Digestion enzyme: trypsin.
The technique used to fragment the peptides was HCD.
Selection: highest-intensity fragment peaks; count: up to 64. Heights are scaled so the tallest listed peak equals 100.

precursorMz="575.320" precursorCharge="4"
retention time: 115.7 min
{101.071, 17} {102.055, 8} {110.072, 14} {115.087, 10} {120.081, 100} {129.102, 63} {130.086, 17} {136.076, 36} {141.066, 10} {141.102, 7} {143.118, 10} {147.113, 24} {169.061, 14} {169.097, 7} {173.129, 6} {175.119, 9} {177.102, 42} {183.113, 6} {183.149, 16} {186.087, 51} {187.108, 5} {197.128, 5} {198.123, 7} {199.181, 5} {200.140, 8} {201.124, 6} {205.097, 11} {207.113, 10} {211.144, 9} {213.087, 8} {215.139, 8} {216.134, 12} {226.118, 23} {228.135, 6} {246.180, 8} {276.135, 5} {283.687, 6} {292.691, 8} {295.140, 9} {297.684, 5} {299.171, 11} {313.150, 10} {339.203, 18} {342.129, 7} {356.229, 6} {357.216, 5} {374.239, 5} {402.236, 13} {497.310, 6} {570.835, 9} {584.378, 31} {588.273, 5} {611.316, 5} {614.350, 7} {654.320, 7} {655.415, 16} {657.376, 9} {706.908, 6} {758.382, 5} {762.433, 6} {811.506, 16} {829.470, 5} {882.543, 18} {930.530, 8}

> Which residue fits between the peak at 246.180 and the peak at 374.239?
gap=128.059; residue=glutamine (Q); residue mass=128.059

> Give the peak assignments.
120.081 -> imm. F | 129.102 -> y1-H2O | 186.087 -> b2 | 584.378 -> y5 | 147.113 -> y1 | 226.118 -> int PQ | 339.203 -> int LPQ | 882.543 -> y9 | 101.071 -> imm. Q | 130.086 -> y1-NH3 | 811.506 -> y8 | 655.415 -> y6 | 183.149 -> int LP-CO | 169.061 -> b2-NH3 | 216.134 -> int SK | 299.171 -> b3 | 313.150 -> int PQS | 657.376 -> y13(2+) | 295.140 -> int PQS-H2O | 211.144 -> int LP | 246.180 -> y2 | 292.691 -> y5(2+) | 200.140 -> int KA | 169.097 -> int AP | 198.123 -> int PQ-CO | 141.102 -> int AP-CO | 497.310 -> y10-NH3(2+) | 356.229 -> y3-H2O | 762.433 -> y15-NH3(2+) | 706.908 -> y14(2+) | 228.135 -> int NL | 611.316 -> b6 | 276.135 -> int FQ | 374.239 -> y3 | 758.382 -> b7 | 357.216 -> y3-NH3

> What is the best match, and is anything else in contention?
- ANLPQSFQVDTSKAGVAPLQVK (confidence 0.99)

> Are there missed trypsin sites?
1 altogether: after K13.

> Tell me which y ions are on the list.
y1, y2, y3, y5, y6, y8, y9, y13 and y14.

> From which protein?
Filamin-A (FLNA, P21333), residues 1465 to 1486.

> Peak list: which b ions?
b2, b3, b6 and b7.